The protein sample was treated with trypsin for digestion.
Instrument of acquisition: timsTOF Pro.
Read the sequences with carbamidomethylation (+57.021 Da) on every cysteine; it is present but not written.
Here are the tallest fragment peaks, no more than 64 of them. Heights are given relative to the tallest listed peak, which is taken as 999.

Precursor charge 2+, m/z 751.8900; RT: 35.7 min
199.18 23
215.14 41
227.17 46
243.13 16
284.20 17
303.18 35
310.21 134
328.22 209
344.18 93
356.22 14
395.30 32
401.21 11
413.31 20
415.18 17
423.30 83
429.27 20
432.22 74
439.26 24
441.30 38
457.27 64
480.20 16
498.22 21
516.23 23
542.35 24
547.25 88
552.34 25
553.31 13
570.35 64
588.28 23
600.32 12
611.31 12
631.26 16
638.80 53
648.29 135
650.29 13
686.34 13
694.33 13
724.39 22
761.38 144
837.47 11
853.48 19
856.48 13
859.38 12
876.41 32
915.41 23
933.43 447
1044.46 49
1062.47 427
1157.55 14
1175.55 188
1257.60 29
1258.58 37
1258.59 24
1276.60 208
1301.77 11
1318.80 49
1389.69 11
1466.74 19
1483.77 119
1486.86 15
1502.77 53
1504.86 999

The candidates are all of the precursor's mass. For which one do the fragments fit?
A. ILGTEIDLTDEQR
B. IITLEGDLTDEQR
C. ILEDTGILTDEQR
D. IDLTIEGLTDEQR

Selected: B, IITLEGDLTDEQR. Matched b and y ions by option: 11 for A, 17 for B, 10 for C and 6 for D.

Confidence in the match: secure, 99%
Identified fragments:
303.18: y2
432.22: y3
547.25: y4
648.29: y5
761.38: y6
876.41: y7
933.43: y8
1062.47: y9
1175.55: y10
588.28: y10^2
1276.60: y11
638.80: y11^2
1389.69: y12
227.17: b2
328.22: b3
441.30: b4
570.35: b5
631.26: y5-NH3
859.38: y7-NH3
915.41: y8-H2O
1044.46: y9-H2O
1157.55: y10-H2O
1258.59: y11-H2O
686.34: y12-H2O^2
310.21: b3-H2O
423.30: b4-H2O
552.34: b5-H2O
724.39: b7-H2O
837.47: b8-H2O
199.18: a2
413.31: a4
542.35: a5
1502.77: parent
215.14: int(IT)
243.13: int(LE)
344.18: int(TLE)
401.21: int(TLEG)
415.18: int(LEGD)
457.27: int(ITLE)